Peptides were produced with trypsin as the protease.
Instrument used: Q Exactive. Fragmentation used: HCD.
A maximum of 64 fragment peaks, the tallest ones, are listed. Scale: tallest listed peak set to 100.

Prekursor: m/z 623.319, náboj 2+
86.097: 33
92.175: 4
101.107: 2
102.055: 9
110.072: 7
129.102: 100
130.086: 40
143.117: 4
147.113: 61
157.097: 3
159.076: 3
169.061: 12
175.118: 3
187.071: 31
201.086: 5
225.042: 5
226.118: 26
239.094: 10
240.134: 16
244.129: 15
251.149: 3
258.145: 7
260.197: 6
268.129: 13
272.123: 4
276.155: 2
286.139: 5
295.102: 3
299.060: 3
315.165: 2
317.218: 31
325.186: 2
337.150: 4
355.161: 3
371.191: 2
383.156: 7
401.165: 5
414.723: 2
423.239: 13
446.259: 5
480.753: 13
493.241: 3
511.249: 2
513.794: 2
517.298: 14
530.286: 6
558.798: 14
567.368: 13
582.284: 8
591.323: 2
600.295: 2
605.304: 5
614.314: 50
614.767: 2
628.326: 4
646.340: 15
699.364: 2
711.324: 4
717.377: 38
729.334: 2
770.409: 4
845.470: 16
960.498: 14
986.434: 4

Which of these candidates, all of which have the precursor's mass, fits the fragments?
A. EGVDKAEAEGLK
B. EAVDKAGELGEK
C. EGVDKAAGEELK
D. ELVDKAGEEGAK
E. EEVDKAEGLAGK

A, EGVDKAEAEGLK. Matched b and y fragment ions: 19 for A, 6 for B, 15 for C, 2 for D and 2 for E.

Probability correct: 99%
Labelled peaks:
| m/z | ion |
|---|---|
| 147.113 | y1 |
| 260.197 | y2 |
| 317.218 | y3 |
| 446.259 | y4 |
| 517.298 | y5 |
| 646.340 | y6 |
| 717.377 | y7 |
| 845.470 | y8 |
| 423.239 | y8^2+ |
| 960.498 | y9 |
| 480.753 | y9^2+ |
| 530.286 | y10^2+ |
| 558.798 | y11^2+ |
| 187.071 | b2 |
| 286.139 | b3 |
| 401.165 | b4 |
| 600.295 | b6 |
| 729.334 | b7 |
| 986.434 | b10 |
| 129.102 | y1-18 |
| 130.086 | y1-17 |
| 628.326 | y6-18 |
| 699.364 | y7-18 |
| 414.723 | y8-17^2+ |
| 169.061 | b2-18 |
| 268.129 | b3-18 |
| 383.156 | b4-18 |
| 511.249 | b5-18 |
| 582.284 | b6-18 |
| 711.324 | b7-18 |
| 102.055 | a1 |
| 159.076 | a2 |
| 258.145 | a3 |
| 614.314 | p-18^2+ |
| 157.097 | int GV |
| 201.086 | int AE |
| 244.129 | int DK |
| 272.123 | int GVD |
| 315.165 | int DKA |
| 371.191 | int AEGL |
| 86.097 | L/I immonium |
| 101.107 | K immonium |